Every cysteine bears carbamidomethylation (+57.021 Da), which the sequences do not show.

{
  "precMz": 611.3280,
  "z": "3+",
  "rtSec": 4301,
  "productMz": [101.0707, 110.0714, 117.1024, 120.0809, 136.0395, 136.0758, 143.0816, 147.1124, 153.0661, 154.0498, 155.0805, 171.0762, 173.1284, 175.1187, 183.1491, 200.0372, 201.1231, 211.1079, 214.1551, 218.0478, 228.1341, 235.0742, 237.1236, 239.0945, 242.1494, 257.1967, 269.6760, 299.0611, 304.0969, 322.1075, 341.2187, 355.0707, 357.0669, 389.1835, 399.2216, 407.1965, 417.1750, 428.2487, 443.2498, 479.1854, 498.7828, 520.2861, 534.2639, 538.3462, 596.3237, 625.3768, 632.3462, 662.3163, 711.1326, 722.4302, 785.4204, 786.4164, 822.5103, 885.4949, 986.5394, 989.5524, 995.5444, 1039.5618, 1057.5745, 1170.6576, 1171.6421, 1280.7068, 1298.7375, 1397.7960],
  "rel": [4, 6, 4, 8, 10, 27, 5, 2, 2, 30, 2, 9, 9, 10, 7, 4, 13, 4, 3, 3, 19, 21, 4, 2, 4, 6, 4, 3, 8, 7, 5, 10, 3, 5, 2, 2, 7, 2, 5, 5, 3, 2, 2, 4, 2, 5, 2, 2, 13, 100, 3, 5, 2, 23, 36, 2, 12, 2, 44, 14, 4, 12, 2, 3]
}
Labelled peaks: y1 +R at 175.1187; y4 +HLI at 538.3462; y4(2+) at 269.6760; y5 +S at 625.3768; y6 +P at 722.4302; y7 +Y at 885.4949; y7(2+) at 443.2498; y8 +T at 986.5394; y9 +A at 1057.5745; y10 +L at 1170.6576; y12 +VQ at 1397.7960; b2 +SM[Oxidation] at 235.0742; b3 +S at 322.1075; b5 +IV at 534.2639; b6 +Q at 662.3163; y9-H2O at 1039.5618; y9-H2O(2+) at 520.2861; y11-H2O at 1280.7068; b2-CH4SO at 171.0762; b3-H2O at 304.0969; b4-H2O at 417.1750; internal-SI-CO at 173.1284; internal-SI at 201.1231; internal-QL-CO at 214.1551; internal-VQ at 228.1341; internal-QL at 242.1494; internal-IVQ at 341.2187; internal-SIVQ at 428.2487; Q immonium at 101.0707; H immonium at 110.0714; Y immonium at 136.0758
Interpretation: SM[Oxidation]SIVQLATYPSHLIR (high)
PTMs: oxidation on M2
Chemical formula: C81H134N22O24S
Theoretical neutral mass: 1830.9662 Da
Mass error: -2.2 ppm
Protein match: Dynein, axonemal, heavy chain 3, isoform D (Dnah3, Q9VZ77)
Taxon: Drosophila melanogaster
Observed mass: 1830.962 Da

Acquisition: The sample was prepared from Drosophila melanogaster. Recorded for this sample: strain: w1118; material: sperm from seminal vesicles; time: 7 days old; medium: cornmeal medium. The digesting enzyme was trypsin. Spectrometer: Q Exactive.